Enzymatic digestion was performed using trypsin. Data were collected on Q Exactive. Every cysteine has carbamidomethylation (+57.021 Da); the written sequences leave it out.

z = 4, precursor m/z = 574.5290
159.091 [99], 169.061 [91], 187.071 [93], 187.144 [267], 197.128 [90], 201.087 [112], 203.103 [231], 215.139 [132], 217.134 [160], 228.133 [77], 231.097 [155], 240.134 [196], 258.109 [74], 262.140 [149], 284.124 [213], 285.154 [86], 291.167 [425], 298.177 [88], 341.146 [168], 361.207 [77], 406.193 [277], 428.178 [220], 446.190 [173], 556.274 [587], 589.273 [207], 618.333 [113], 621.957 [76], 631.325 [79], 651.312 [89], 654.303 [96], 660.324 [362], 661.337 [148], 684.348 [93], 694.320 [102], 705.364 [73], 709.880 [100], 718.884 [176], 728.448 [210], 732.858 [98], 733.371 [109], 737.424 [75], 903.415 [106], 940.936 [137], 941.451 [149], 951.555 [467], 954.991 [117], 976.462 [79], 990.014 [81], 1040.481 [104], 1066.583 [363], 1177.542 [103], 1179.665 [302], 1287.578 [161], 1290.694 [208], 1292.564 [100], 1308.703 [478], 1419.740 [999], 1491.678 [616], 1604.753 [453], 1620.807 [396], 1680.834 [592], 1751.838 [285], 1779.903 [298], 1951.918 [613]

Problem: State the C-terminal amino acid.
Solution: Lysine (K).

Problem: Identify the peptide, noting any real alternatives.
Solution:
#1 ITEAEFLWQHHQDPMAVDK (0.99)

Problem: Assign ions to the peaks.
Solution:
ion	m/z
y(2)	262.14
y(3)	361.21
y(8)	903.42
y(9)	1040.48
y(10)	1177.54
y(10)^2	589.27
y(12)	1491.68
y(13)	1604.75
y(14)	1751.84
y(15)^2	940.94
y(16)	1951.92
y(16)^2	976.46
y(16)^3	651.31
y(17)^3	694.32
b(2)	215.14
b(15)^3	621.96
y(11)-H2O	1287.58
b(2)-H2O	197.13
a(2)	187.14
internal-QDP	341.15
W immonium	159.09

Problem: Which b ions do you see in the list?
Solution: b2 and b15.